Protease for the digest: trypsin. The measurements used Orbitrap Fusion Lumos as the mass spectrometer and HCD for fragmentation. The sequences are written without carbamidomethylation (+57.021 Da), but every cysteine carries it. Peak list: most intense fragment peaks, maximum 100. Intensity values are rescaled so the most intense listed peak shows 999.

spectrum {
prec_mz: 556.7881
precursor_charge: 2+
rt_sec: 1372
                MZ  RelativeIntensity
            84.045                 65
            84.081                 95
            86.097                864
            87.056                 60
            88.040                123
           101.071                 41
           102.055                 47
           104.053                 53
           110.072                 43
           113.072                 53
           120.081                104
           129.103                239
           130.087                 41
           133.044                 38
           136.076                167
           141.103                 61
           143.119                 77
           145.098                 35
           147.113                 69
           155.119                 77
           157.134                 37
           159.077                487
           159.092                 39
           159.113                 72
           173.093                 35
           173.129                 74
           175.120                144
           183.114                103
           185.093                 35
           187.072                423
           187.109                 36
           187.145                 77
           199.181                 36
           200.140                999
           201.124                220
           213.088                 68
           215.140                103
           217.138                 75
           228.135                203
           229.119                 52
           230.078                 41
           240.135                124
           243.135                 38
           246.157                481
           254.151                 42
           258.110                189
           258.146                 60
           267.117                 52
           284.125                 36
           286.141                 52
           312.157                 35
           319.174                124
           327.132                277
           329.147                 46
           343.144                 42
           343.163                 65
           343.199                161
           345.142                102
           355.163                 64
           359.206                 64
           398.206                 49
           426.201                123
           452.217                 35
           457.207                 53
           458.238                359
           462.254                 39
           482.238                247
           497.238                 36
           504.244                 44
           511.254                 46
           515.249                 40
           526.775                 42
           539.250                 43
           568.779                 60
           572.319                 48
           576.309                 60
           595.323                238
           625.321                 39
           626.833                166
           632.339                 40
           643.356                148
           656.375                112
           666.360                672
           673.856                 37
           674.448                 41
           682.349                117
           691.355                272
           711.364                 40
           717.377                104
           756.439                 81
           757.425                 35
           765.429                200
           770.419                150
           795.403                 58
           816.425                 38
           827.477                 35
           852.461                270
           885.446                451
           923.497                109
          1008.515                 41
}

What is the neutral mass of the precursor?
Multiplying (m/z − 1.00728) by 2 gives a neutral mass of 1111.562 Da.

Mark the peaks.
175.12: y_1 +R, 246.16: y_2 +A, 458.24: y_4 +PD, 656.38: y_6 +VV, 770.42: y_7 +N, 885.45: y_8 +D, 228.14: b_2 +NI, 343.16: b_3 +D, 457.21: b_4 +N, 539.25: b_5-NH3, 87.06: a_1, 200.14: a_2, 284.13: internal PDA, 312.16: internal VPD, 329.15: internal DNV, 86.10: imm. L/I, 88.04: imm. D

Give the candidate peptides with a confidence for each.
NIDNVVPDAR
Certainty: 99%
Other contenders: none
Probably mixed in: DAASVAIYGSR (2+), giving 187.07: b_2, 258.11: b_3, 319.17: y_3, 345.14: b_4, 482.24: y_4, 515.25: b_6, 595.32: y_5, 666.36: y_6, 765.43: y_7, 852.46: y_8, 923.50: y_9